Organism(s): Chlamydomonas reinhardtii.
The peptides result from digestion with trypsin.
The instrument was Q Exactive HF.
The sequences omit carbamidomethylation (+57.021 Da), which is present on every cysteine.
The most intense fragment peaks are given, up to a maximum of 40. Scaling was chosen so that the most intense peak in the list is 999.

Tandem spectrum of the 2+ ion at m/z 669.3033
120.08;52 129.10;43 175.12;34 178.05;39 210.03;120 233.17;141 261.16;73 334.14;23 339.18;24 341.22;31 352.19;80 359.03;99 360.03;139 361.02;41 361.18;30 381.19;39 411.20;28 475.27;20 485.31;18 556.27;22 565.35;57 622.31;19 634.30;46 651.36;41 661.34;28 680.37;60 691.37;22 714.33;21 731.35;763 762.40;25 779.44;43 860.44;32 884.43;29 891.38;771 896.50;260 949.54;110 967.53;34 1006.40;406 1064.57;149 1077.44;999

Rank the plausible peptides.
LFADCPCLGER
Certainty: 99%

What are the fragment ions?
ion	m/z
Imm-F	120.08
y1	175.12
a2	233.17
b2	261.16
internal FAD	334.14
y3	361.18
y5	634.30
y6-NH3	714.33
y6	731.35
y7	891.38
y8	1006.40
y9	1077.44

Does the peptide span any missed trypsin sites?
No.

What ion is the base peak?
The peak at m/z 1077.44 is y9: the last 9 residues (ADCPCLGER), charge 1+.

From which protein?
Long-chain-fatty-acid--CoA ligase (CHLRE_03g182050v5, A8JH58), residues 45 to 55.